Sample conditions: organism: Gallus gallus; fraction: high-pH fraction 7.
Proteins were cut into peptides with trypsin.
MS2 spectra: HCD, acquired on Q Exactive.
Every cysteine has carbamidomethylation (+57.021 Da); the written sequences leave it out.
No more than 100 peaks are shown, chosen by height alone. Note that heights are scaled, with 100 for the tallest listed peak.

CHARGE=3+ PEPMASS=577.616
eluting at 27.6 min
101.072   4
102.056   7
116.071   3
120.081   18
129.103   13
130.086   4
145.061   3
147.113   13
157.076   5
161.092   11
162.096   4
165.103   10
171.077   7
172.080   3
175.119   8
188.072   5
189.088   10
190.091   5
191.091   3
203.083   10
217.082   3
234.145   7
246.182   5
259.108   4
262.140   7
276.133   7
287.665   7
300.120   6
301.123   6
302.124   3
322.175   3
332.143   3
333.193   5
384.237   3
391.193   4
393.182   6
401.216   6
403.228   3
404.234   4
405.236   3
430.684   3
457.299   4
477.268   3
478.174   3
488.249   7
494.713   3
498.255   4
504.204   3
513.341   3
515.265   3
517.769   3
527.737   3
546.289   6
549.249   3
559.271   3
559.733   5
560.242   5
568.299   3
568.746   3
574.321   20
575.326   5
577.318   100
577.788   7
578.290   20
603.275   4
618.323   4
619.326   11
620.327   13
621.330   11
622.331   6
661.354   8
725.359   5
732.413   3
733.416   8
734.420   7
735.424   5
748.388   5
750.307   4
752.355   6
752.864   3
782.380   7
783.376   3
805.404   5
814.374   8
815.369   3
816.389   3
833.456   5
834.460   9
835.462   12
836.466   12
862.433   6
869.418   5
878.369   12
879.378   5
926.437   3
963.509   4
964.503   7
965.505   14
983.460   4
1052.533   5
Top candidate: VQRPEDGSGGSSPSGVSK - confident, 99%
Chemical formula: C69H115N23O29 | Theoretical neutral mass: 1729.8231 Da | Explained intensity: 21% | Backbone bonds with an ion: 13 of 17 | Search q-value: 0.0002 | Residues whose order the peaks leave open: P4-D6, S14-V16
Fragment assignments:
  101.072 Q immonium
  102.056 E immonium
  129.103 y1-H2O
  130.086 y1-NH3
  147.113 y1
  234.145 y2
  287.665 y6^2
  322.175 y7-H2O^2
  384.237 b3
  477.268 y5
  574.321 y6
  575.326 y6 M+1
  661.354 y7
  725.359 b6
  748.388 y8
  752.355 y16^2
  782.380 b7
  805.404 y9
  816.389 y17^2
  862.433 y10
  869.418 b8
  926.437 b9
  983.460 b10